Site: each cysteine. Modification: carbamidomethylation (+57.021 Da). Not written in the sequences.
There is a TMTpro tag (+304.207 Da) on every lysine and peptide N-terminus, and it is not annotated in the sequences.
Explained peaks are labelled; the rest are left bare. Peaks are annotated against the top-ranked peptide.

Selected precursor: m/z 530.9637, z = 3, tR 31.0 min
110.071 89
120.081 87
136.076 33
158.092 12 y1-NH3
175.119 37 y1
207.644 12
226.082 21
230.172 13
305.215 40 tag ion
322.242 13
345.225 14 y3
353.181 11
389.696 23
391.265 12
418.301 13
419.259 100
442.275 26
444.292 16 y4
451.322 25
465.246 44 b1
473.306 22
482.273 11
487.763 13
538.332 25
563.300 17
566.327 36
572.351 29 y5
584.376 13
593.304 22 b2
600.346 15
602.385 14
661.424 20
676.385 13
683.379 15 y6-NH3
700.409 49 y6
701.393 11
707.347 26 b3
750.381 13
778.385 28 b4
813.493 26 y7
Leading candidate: CQNALQQVVAR
Confidence: 99%
Modifications: only the fixed ones | Calculated mass: 1589.8632 Da | Matched intensity: 34% | Cleavages seen: 9 of 10 | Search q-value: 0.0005 | Taxon: Homo sapiens | Order not fixed by the main ion series: V9-A10

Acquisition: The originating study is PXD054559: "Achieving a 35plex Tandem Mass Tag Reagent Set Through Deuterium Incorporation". Source organism: Homo sapiens. The study extends TMTpro isobaric tagging to a 35-plex set by adding deuterium-containing reporter variants, normalising non-deuterated and deuterated channels as separate sub-plexes joined by a bridge channel. The approach was applied to compare protein expression between human cell lines and to a cysteine chemoproteomics experiment for compounds binding Pin1 cysteine-113. Sample conditions: material: cells. Proteolytic enzyme: trypsin. Which fragmentation method? HCD.